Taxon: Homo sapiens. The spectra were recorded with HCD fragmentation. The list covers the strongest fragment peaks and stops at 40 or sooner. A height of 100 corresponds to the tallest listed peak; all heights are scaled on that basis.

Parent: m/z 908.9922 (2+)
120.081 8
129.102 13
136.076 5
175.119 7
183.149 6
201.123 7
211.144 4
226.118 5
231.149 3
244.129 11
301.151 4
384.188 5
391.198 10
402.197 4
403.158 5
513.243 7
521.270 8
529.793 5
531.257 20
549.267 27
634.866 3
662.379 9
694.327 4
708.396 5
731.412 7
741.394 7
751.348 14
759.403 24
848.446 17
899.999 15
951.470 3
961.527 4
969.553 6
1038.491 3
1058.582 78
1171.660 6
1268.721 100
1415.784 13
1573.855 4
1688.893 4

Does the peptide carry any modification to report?
No reportable modification.

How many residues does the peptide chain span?
The peptide is 17 residues long.

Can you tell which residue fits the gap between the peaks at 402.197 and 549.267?
That is a gap of 147.070, so it matches phenylalanine (F) (residue mass 147.068).

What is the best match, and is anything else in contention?
KDGTFPLPIGESVTVTR (prob. 99%)

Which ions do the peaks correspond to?
120.081 immonium F | 175.119 y1 | 183.149 internal PL-CO | 201.123 internal VT | 211.144 internal PL | 226.118 b2-H2O | 244.129 b2 | 301.151 b3 | 384.188 b4-H2O | 402.197 b4 | 521.270 a5 | 529.793 y10(2+) | 531.257 b5-H2O | 549.267 b5 | 634.866 y12(2+) | 662.379 y6 | 708.396 y13(2+) | 731.412 a7 | 741.394 b7-H2O | 759.403 b7 | 848.446 y8 | 961.527 y9 | 1058.582 y10 | 1171.660 y11 | 1268.721 y12 | 1415.784 y13 | 1573.855 y15 | 1688.893 y16

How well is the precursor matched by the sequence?
m/z (calc) = 908.9938; error = -1.8 ppm.